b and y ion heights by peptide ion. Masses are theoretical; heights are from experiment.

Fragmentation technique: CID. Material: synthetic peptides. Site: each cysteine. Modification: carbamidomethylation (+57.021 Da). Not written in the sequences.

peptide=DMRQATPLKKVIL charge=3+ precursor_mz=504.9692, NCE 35
- 202.09 <0.007> b(3)²⁺
- 245.19 <0.118> y(2)
- 247.07 <0.024> b(2)
- 266.12 <0.024> b(4)²⁺
- 300.73 <0.009> y(5)²⁺
- 301.64 <0.071> b(5)²⁺
- 344.25 <0.041> y(3)
- 352.16 <0.290> b(6)²⁺
- 357.27 <0.050> y(6)²⁺
- 400.69 <0.049> b(7)²⁺
- 403.18 <0.089> b(3)
- 405.79 <0.588> y(7)²⁺
- 456.32 <0.125> y(8)²⁺
- 457.23 <0.091> b(8)²⁺
- 472.35 <0.177> y(4)
- 521.28 <0.027> b(9)²⁺
- 531.23 <0.074> b(4)
- 585.33 <0.116> b(10)²⁺
- 600.44 <0.213> y(5)
- 602.27 <0.269> b(5)
- 633.92 <0.241> y(11)²⁺
- 634.86 <0.492> b(11)²⁺
- 691.40 <1.000> b(12)²⁺
- 699.44 <0.098> y(12)²⁺
- 703.32 <0.467> b(6)
- 713.53 <0.088> y(6)
- 800.37 <0.006> b(7)
- 810.58 <0.419> y(7)
- 911.63 <0.014> y(8)
- 913.46 <0.041> b(8)
- 1041.55 <0.013> b(9)
- 1110.72 <0.001> y(10)

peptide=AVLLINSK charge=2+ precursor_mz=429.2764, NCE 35
- 147.11 <0.002> y(1)
- 171.11 <0.261> b(2)
- 234.14 <0.010> y(2)
- 284.20 <0.182> b(3)
- 344.22 <0.262> y(6)²⁺
- 348.19 <0.081> y(3)
- 393.76 <0.018> y(7)²⁺
- 397.28 <0.200> b(4)
- 461.27 <0.348> y(4)
- 510.36 <0.058> b(5)
- 574.36 <0.337> y(5)
- 624.41 <0.011> b(6)
- 687.44 <1.000> y(6)
- 711.44 <0.004> b(7)
- 786.51 <0.003> y(7)

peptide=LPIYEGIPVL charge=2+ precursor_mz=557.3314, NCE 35
- 211.14 <0.002> b(2)
- 231.17 <0.012> y(2)
- 324.23 <0.005> b(3)
- 328.22 <0.660> y(3)
- 441.31 <0.008> y(4)
- 487.29 <0.013> b(4)
- 498.33 <0.027> y(5)
- 616.33 <0.035> b(5)
- 627.37 <0.011> y(6)
- 673.36 <0.011> b(6)
- 786.44 <1.000> b(7)
- 790.43 <0.007> y(7)
- 883.49 <0.011> b(8)
- 903.52 <0.001> y(8)
- 982.56 <0.283> b(9)
- 1000.57 <0.001> y(9)

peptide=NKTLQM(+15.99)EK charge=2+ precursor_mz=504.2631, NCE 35
- 147.11 <0.011> y(1)
- 229.14 <0.003> b(4)²⁺
- 243.15 <0.240> b(2)
- 276.13 <0.021> y(4)²⁺
- 276.16 <0.021> y(2)
- 293.17 <0.002> b(5)²⁺
- 332.67 <0.005> y(5)²⁺
- 344.19 <0.102> b(3)
- 383.19 <0.003> y(6)²⁺
- 423.19 <0.080> y(3)
- 431.21 <0.008> b(7)²⁺
- 447.24 <0.214> y(7)²⁺
- 457.28 <0.063> b(4)
- 551.25 <0.114> y(4)
- 585.34 <0.027> b(5)
- 664.33 <0.366> y(5)
- 732.37 <0.019> b(6)
- 765.38 <1.000> y(6)
- 861.41 <0.079> b(7)
- 893.48 <0.004> y(7)

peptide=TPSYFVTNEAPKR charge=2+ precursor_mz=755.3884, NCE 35
- 286.14 <0.035> b(3)
- 303.21 <0.016> y(2)
- 357.70 <0.005> y(6)²⁺
- 400.27 <0.468> y(3)
- 408.22 <0.018> y(7)²⁺
- 449.20 <0.100> b(4)
- 457.76 <0.017> y(8)²⁺
- 471.30 <0.502> y(4)
- 531.29 <0.070> y(9)²⁺
- 596.27 <0.100> b(5)
- 600.35 <0.172> y(5)
- 612.82 <0.178> y(10)²⁺
- 656.34 <0.543> y(11)²⁺
- 668.33 <0.031> b(12)²⁺
- 695.34 <0.183> b(6)
- 704.86 <0.255> y(12)²⁺
- 714.39 <0.348> y(6)
- 796.39 <0.049> b(7)
- 815.44 <1.000> y(7)
- 910.43 <0.049> b(8)
- 914.51 <0.737> y(8)
- 1039.47 <0.144> b(9)
- 1061.57 <0.716> y(9)
- 1110.51 <0.181> b(10)
- 1207.56 <0.020> b(11)
- 1224.64 <0.133> y(10)
- 1311.67 <0.128> y(11)
- 1335.66 <0.064> b(12)
- 1408.72 <0.003> y(12)

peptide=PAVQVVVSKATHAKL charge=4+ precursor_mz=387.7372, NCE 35
- 132.10 <0.004> y(1)
- 156.77 <0.003> y(4)³⁺
- 169.10 <0.014> b(2)
- 214.13 <0.001> y(6)³⁺
- 234.65 <0.011> y(4)²⁺
- 260.20 <0.007> y(2)
- 268.17 <0.015> b(3)
- 285.17 <0.009> y(5)²⁺
- 285.84 <0.009> y(8)³⁺
- 318.86 <0.082> y(9)³⁺
- 320.69 <0.004> y(6)²⁺
- 331.23 <0.018> y(3)
- 351.89 <0.102> y(10)³⁺
- 396.22 <0.095> b(4)
- 406.57 <0.011> b(12)³⁺
- 427.59 <0.004> y(12)³⁺
- 428.26 <0.192> y(8)²⁺
- 430.25 <0.002> b(13)³⁺
- 454.78 <0.010> b(9)²⁺
- 460.62 <0.032> y(13)³⁺
- 472.95 <0.026> b(14)³⁺
- 477.79 <1.000> y(9)²⁺
- 484.30 <0.023> y(14)³⁺
- 490.30 <0.019> b(10)²⁺
- 495.29 <0.302> b(5)
- 527.32 <0.152> y(10)²⁺
- 540.82 <0.002> b(11)²⁺
- 569.34 <0.007> y(5)
- 576.86 <0.037> y(11)²⁺
- 594.36 <0.042> b(6)
- 640.38 <0.026> y(6)
- 644.87 <0.001> b(13)²⁺
- 693.43 <0.002> b(7)
- 725.94 <0.001> y(14)²⁺
- 768.47 <0.003> y(7)
- 780.46 <0.001> b(8)
- 855.50 <0.005> y(8)

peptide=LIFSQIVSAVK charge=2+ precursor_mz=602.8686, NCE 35
- 227.18 <0.175> b(2)
- 246.18 <0.025> y(2)
- 252.16 <0.001> y(5)²⁺
- 308.71 <0.001> y(6)²⁺
- 317.22 <0.056> y(3)
- 372.73 <0.003> y(7)²⁺
- 374.24 <0.049> b(3)
- 404.25 <0.322> y(4)
- 416.25 <0.004> y(8)²⁺
- 461.28 <0.028> b(4)
- 489.78 <0.230> y(9)²⁺
- 503.32 <0.132> y(5)
- 546.33 <0.020> y(10)²⁺
- 589.33 <0.066> b(5)
- 616.40 <0.114> y(6)
- 702.42 <0.085> b(6)
- 744.46 <0.065> y(7)
- 801.49 <0.214> b(7)
- 831.49 <0.197> y(8)
- 888.52 <0.050> b(8)
- 959.56 <0.047> b(9)
- 978.56 <1.000> y(9)
- 1058.62 <0.660> b(10)
- 1091.65 <0.010> y(10)

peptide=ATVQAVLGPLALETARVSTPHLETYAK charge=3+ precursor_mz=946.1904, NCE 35
- 272.16 <0.003> b(3)
- 306.16 <0.002> y(5)²⁺
- 381.21 <0.002> y(3)
- 400.22 <0.008> b(4)
- 431.23 <0.002> y(7)²⁺
- 471.26 <0.019> b(5)
- 479.75 <0.002> y(8)²⁺
- 482.26 <0.012> y(4)
- 530.28 <0.002> y(9)²⁺
- 570.32 <0.033> b(6)
- 611.30 <0.010> y(5)
- 623.33 <0.009> y(11)²⁺
- 683.41 <0.054> b(7)
- 701.38 <0.010> y(12)²⁺
- 724.39 <0.021> y(6)
- 740.43 <0.041> b(8)
- 787.42 <0.020> y(14)²⁺
- 796.46 <0.014> b(16)²⁺
- 837.48 <0.016> b(9)
- 851.94 <0.016> y(15)²⁺
- 861.45 <0.055> y(7)
- 889.51 <0.045> b(18)²⁺
- 908.48 <0.040> y(16)²⁺
- 950.57 <0.001> b(10)
- 958.50 <0.020> y(8)
- 988.56 <0.019> b(20)²⁺
- 1000.54 <0.013> y(18)²⁺
- 1021.60 <0.010> b(11)
- 1059.55 <0.022> y(9)
- 1077.58 <1.000> y(20)²⁺
- 1113.63 <0.008> b(22)²⁺
- 1134.69 <0.510> b(12)
- 1146.58 <0.012> y(10)
- 1178.16 <0.016> b(23)²⁺
- 1228.68 <0.014> b(24)²⁺
- 1245.65 <0.011> y(11)
- 1263.73 <0.014> b(13)
- 1332.74 <0.016> y(25)²⁺
- 1345.73 <0.012> b(26)²⁺
- 1364.78 <0.003> b(14)
- 1401.75 <0.003> y(12)
- 1435.82 <0.004> b(15)
- 1472.79 <0.001> y(13)
- 1573.83 <0.002> y(14)
- 1690.98 <0.001> b(17)
- 1702.88 <0.001> y(15)
- 2000.08 <0.001> y(18)

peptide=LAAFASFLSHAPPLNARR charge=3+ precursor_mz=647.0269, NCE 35
- 185.13 <0.022> b(2)
- 256.17 <0.067> b(3)
- 315.20 <0.014> y(5)²⁺
- 331.22 <0.007> y(2)
- 363.72 <0.020> y(6)²⁺
- 402.26 <0.012> y(3)
- 403.23 <0.040> b(4)
- 412.25 <0.116> y(7)²⁺
- 447.77 <0.082> y(8)²⁺
- 474.27 <0.031> b(5)
- 516.30 <0.078> y(9)²⁺
- 516.30 <0.078> y(4)
- 523.28 <0.013> b(10)²⁺
- 558.80 <0.033> b(11)²⁺
- 559.81 <0.153> y(10)²⁺
- 561.30 <0.067> b(6)
- 607.32 <0.049> b(12)²⁺
- 616.35 <0.201> y(11)²⁺
- 629.38 <0.184> y(5)
- 689.89 <0.202> y(12)²⁺
- 708.37 <0.018> b(7)
- 712.39 <0.014> b(14)²⁺
- 726.44 <0.016> y(6)
- 733.40 <0.532> y(13)²⁺
- 768.92 <0.723> y(14)²⁺
- 769.41 <0.723> b(15)²⁺
- 821.46 <0.036> b(8)
- 823.49 <0.019> y(7)
- 842.46 <0.471> y(15)²⁺
- 877.98 <1.000> y(16)²⁺
- 882.98 <0.040> b(17)²⁺
- 894.53 <0.014> y(8)
- 908.49 <0.007> b(9)
- 913.49 <0.216> y(17)²⁺
- 1031.59 <0.006> y(9)
- 1045.55 <0.032> b(10)
- 1116.58 <0.034> b(11)
- 1118.62 <0.008> y(10)
- 1213.64 <0.003> b(12)
- 1423.77 <0.001> b(14)